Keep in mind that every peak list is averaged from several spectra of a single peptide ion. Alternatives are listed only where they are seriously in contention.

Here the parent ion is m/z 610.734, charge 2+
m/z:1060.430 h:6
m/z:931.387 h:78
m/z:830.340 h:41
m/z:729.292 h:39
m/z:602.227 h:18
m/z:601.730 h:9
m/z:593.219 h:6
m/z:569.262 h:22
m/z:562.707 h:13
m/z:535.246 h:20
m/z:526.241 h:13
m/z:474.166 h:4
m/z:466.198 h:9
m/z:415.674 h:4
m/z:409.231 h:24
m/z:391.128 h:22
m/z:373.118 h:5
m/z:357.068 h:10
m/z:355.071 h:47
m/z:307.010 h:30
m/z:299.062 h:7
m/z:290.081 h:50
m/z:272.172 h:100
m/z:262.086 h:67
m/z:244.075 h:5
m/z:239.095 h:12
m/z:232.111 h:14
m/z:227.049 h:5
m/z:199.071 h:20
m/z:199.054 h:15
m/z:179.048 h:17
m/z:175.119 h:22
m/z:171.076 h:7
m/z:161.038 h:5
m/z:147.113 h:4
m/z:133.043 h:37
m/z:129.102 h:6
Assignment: C(cam)ETTC(cam)C(cam)HPR
Match confidence: very high
Calculated mass: 1219.4532 Da | Matched intensity: 66% | Bond coverage: 8 of 8 | Order not shown by the fragments: none
Ion assignments:
a1 133.043
y1 175.119
a2 262.086
y2 272.172
b2 290.081
b3-H2O 373.118
b3 391.128
y3 409.231
y6++ 415.674
y7++ 466.198
b4-H2O 474.166
y4 569.262
parent-H2O++ 601.730
y5 729.292
y6 830.340
y7 931.387
y8 1060.430

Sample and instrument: The biological material was derived from Homo sapiens. Fragmentation type: HCD.